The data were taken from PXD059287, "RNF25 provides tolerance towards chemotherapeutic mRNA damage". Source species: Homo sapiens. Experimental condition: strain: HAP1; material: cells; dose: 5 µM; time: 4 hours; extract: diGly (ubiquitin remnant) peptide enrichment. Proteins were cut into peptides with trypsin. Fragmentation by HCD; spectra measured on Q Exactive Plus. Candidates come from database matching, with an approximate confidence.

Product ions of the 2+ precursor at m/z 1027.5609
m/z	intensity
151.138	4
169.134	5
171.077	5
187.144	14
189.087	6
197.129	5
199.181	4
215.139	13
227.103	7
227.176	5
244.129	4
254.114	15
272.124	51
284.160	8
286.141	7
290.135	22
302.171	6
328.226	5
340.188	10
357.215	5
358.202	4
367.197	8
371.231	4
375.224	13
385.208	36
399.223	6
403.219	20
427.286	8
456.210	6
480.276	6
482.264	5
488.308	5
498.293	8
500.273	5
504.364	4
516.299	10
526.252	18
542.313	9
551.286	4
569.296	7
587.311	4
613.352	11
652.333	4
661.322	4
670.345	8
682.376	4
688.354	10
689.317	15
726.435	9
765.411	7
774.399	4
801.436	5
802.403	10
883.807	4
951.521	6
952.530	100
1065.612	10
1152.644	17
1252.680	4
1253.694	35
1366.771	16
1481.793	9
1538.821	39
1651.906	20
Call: TSTILGDITSIPELADYIK[Label:2H(4)] (secure)
Modifications: a SILAC label on K19 | Calculated monoisotopic mass: 2053.1133 Da | Intensity explained: 82% | From protein: Fermitin family homolog 2 (FERMT2, Q96AC1) | Residues: 362-380 | Precursor neutral mass: 2053.107 Da | Stretches of unproven order: T1-S2, P12-E13, Y17-I18
Fragment matches: y8 952.530 | b3-H2O 272.124 | y14 1538.821 | b4-H2O 385.208 | y11 1253.694 | b3 290.135 | y15 1651.906 | b4 403.219 | int PELAD 526.252 | y10 1152.644 | y12 1366.771 | int PELADY 689.317 | int TI-CO 187.144 | int TI 215.139 | a4 375.224 | y5 613.352 | b7 688.354 | b5 516.299 | int IPE 340.188 | y9 1065.612 | y4 542.313 | y13 1481.793 | y6 726.435 | int STI-H2O 284.160 | y3 427.286 | b7-H2O 670.345 | b5-H2O 498.293 | int PE 227.103 | int LGD 286.141 | int ILGD 399.223 | int STI 302.171 | b2 189.087 | int IL 227.176 | a5 488.308 | b8 801.436 | int TI-H2O 197.129 | int TIL 328.226 | b2-H2O 171.077 | y1 151.138 | int IL-CO 199.181